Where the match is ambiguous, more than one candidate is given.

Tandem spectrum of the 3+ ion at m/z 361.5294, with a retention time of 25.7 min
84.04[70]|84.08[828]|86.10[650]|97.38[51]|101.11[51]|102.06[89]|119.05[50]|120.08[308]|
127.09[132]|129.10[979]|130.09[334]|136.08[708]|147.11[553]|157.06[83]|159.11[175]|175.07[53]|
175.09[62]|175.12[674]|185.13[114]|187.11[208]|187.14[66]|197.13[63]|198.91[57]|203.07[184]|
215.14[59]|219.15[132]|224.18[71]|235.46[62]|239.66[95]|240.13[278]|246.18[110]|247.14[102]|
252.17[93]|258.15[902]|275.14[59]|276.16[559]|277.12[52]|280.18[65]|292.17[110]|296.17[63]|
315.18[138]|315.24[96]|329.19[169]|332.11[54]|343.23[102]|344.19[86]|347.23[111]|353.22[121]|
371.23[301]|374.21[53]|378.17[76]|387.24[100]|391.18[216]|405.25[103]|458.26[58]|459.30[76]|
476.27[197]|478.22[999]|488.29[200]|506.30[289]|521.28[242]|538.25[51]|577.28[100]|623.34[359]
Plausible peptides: {"YKLTVSDEK": "near certain"}
Calculated mass: 1081.5655 Da
Backbone bonds with an ion: 7 of 8
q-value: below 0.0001
From protein: Large ribosomal subunit protein bL34 (rpmH, A0A0B7GSJ0)
Precursor neutral mass: 1081.566 Da
Interpreted peaks:
y1 147.11
y2 276.16
y3 391.18
y4 478.22
y5 577.28
b2 292.17
b3 405.25
b4 506.30
y1-H2O 129.10
y1-NH3 130.09
y2-H2O 258.15
b2-NH3 275.14
b3-H2O 387.24
b4-H2O 488.29
internal-VS-CO 159.11
internal-SD-CO 175.07
internal-VS 187.11
internal-LT-CO 187.14
internal-LT-H2O 197.13
internal-SD 203.07
internal-LT 215.14
internal-SDE 332.11
internal-KLT 343.23
E-H2O immonium 84.04
K-NH3 immonium 84.08
L/I immonium 86.10
K immonium 101.11
E immonium 102.06
Y immonium 136.08

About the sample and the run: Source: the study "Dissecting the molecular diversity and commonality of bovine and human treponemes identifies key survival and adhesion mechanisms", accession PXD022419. The sample: organism: Treponema phagedenis; material: cell pellet. The sample was digested using trypsin. What were the spectra measured on? Q Exactive.